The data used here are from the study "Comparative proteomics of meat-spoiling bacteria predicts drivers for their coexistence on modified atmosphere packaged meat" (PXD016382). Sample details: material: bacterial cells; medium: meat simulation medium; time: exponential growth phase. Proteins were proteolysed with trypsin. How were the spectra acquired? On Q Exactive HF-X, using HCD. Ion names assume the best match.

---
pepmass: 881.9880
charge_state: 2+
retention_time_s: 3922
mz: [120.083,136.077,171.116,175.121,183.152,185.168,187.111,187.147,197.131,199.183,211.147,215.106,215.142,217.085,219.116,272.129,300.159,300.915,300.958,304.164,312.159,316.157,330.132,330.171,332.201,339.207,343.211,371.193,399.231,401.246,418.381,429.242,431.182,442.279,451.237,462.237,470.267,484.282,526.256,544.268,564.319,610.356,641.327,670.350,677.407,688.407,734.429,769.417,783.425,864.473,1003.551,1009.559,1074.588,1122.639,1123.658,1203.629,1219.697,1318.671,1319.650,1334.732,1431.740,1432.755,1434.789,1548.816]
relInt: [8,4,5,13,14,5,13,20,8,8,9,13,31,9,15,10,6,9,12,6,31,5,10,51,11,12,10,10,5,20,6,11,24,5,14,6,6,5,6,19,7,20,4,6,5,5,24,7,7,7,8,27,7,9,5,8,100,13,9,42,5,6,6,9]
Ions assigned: 175.121 [y1], 304.164 [y2], 451.237 [y3], 564.319 [y4], 677.407 [y5], 734.429 [y6], 1009.559 [y8], 1122.639 [y9], 1219.697 [y10], 610.356 [y10^2+], 1334.732 [y11], 1548.816 [y13], 215.142 [b2], 330.171 [b3], 429.242 [b4], 544.268 [b5], 641.327 [b6], 864.473 [y7-NH3], 197.131 [b2-H2O], 312.159 [b3-H2O], 526.256 [b5-H2O], 187.147 [a2], 401.246 [a4], 171.116 [GL internal], 183.152 [PI-CO internal], 187.111 [DV-CO internal], 211.147 [PI internal], 215.106 [DV internal], 217.085 [TD internal], 316.157 [TDV internal], 330.132 [DVD internal], 339.207 [PIQ internal], 431.182 [TDVD internal], 120.083 [Imm-F]
Top hit: ITDVDPIQFGLLFER 99%
Calculated monoisotopic mass: 1761.9301 Da; Precursor error: +17.8 ppm; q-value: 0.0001; Order not shown by the fragments: I1-T2, Q8-F9